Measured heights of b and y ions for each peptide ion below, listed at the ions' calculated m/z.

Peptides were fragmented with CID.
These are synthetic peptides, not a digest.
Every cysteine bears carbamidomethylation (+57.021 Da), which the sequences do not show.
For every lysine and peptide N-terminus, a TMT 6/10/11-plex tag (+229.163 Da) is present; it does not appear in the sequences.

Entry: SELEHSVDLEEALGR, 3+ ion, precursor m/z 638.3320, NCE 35
232.140, 3 [y2]
317.202, 1 [b1]
345.224, 4 [y3]
413.219, 48 [b5 2+]
416.262, 14 [y4]
446.245, 9 [b2]
451.733, 4 [y8 2+]
456.735, 64 [b6 2+]
501.267, 3 [y9 2+]
506.269, 10 [b7 2+]
544.783, 2 [y10 2+]
545.304, 22 [y5]
559.329, 12 [b3]
563.783, 100 [b8 2+]
613.312, 16 [y11 2+]
620.325, 34 [b9 2+]
674.347, 31 [y6]
677.833, 3 [y12 2+]
684.846, 29 [b10 2+]
688.371, 62 [b4]
734.376, 6 [y13 2+]
749.367, 20 [b11 2+]
784.886, 13 [b12 2+]
787.431, 38 [y7]
798.897, 5 [y14 2+]
825.430, 7 [b5]
841.428, 7 [b13 2+]
869.938, 7 [b14 2+]
902.458, 60 [y8]
912.462, 2 [b6]
1001.526, 23 [y9]
1011.531, 2 [b7]
1088.558, 21 [y10]

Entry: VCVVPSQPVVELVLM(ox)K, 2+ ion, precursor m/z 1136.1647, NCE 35
329.239, 5 [b1]
376.276, 5 [y1]
489.269, 29 [b2]
523.311, 2 [y2]
588.338, 49 [b3]
636.395, 7 [y3]
687.406, 100 [b4]
735.464, 2 [y4]
784.459, 7 [b5]
792.965, 2 [y12 2+]
848.548, 5 [y5]
871.491, 5 [b6]
972.049, 2 [y15 2+]
977.590, 5 [y6]
999.549, 24 [b7]
1076.659, 5 [y7]
1195.671, 5 [b9]
1272.780, 24 [y9]
1294.739, 5 [b10]
1400.839, 2 [y10]
1423.782, 7 [b11]
1487.870, 2 [y11]
1536.866, 7 [b12]
1584.923, 100 [y12]
1635.934, 10 [b13]
1683.992, 12 [y13]
1749.018, 7 [b14]
1783.060, 2 [y14]
1943.091, 5 [y15]

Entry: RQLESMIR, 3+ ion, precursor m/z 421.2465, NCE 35
175.119, 44 [y1]
193.639, 16 [b1 2+]
253.641, 3 [y4 2+]
257.669, 15 [b2 2+]
288.203, 21 [y2]
314.211, 11 [b3 2+]
318.163, 2 [y5 2+]
378.732, 52 [b4 2+]
386.271, 18 [b1]
422.248, 2 [b5 2+]
438.734, 5 [y7 2+]
487.768, 100 [b6 2+]
506.276, 95 [y4]
514.330, 3 [b2]
544.310, 79 [b7 2+]
635.318, 29 [y5]
748.402, 11 [y6]
843.489, 5 [b5]
876.461, 5 [y7]
974.529, 13 [b6]